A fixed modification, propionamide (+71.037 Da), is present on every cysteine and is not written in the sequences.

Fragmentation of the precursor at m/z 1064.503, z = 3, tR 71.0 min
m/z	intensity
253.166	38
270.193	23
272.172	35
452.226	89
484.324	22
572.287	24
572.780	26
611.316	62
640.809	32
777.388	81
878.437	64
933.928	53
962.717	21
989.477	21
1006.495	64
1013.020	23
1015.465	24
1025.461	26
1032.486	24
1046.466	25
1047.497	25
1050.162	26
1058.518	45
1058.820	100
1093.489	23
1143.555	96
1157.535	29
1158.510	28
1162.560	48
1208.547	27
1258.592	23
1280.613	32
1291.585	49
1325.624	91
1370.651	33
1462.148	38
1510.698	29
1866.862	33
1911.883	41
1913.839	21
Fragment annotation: 452.226 y(3) +YNR | 777.388 y(6) +PLD | 878.437 y(7) +T | 1006.495 y(8) +Q | 1143.555 y(9) +H | 572.287 y(9)++ | 1280.613 y(10) +H | 640.809 y(10)++ | 1510.698 y(12) +TE | 1866.862 y(15) +PMQ | 933.928 y(15)++ | 1015.465 y(16)++ +Y | 270.193 b(2) +LR | 611.316 b(5) +PED | 1162.560 b(10) | 1325.624 b(11) +Y | 1911.883 b(16) | 1093.489 b(18)++ +HH | 1157.535 b(19)++ +Q | 1370.651 b(23)++ | 989.477 y(8)-NH3 | 253.166 b(2)-NH3 | 1046.466 b(9)-NH3 | 572.780 b(10)-H2O++ | 1058.820 p-NH3+++
Hits:
1. LRPEDSFMSVYPMQTEHHQTPLDYNR - strong, 90%
PTMs: none; Formula: C139H207N39O44S2; Calculated mass: 3190.4601 Da; Explained intensity: 73%; Backbone bonds with an ion: 11 of 25; Protein match: Cohesin subunit SA-2 (STAG2, Q8N3U4); Protein positions: 1132-1157; Residues the ladder does not order: L1-R2, P3-D5, S6-V10, P12-Q14, T15-E16, P21-D23, Y24-R26

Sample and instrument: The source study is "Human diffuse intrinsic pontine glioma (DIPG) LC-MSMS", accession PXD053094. In terms of species, the sample is from Homo sapiens. Experimental condition: material: anti-Flag immunoprecipitate from whole-cell lysate; extract: Flag affinity pull-down, SDS-PAGE gel bands. Digestion: trypsin. Acquisition details: instrument Q Exactive HF, fragmentation HCD.